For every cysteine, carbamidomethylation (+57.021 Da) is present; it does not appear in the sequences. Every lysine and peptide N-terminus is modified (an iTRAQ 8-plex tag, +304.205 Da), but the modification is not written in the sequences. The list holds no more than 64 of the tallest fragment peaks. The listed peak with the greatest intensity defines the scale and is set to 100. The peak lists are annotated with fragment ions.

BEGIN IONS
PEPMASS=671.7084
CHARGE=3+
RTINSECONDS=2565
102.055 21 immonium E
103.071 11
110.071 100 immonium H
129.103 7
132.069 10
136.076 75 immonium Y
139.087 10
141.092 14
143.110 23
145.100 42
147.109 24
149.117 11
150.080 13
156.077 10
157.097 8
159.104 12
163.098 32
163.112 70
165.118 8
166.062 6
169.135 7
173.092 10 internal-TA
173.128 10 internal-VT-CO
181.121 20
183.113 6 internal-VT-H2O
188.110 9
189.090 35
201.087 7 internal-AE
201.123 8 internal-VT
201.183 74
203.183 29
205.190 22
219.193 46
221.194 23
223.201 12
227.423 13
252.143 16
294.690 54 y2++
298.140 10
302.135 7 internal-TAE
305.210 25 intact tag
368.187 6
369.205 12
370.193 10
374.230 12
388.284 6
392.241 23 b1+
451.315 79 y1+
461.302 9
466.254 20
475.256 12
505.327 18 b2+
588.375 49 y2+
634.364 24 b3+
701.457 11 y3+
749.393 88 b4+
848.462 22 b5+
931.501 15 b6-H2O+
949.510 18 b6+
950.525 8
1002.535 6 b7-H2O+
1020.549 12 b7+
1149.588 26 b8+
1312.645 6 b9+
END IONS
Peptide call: SLEDVTAEYIHK (secure)
Mods: only the fixed ones | Elemental formula: C76[13C]14H145N21[15N]2O28 | Monoisotopic mass: 2012.1040 Da

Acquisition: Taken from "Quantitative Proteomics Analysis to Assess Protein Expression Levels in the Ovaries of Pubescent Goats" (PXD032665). The sample material stems from Capra hircus. The study compares ovarian protein abundance between prepubertal and pubertal goats of an indigenous breed to find proteins linked to puberty onset. Left ovaries from three prepubertal and three pubertal goats were labelled with iTRAQ, pooled and analysed together by LC-MS/MS. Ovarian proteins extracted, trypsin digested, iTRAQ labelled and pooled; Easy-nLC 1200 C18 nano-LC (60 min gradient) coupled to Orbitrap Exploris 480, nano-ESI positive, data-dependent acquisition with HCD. The sample: strain: Anhui white goat; material: ovary; itraq mix: prepubertal and pubertal ovaries. Cleavage enzyme: trypsin.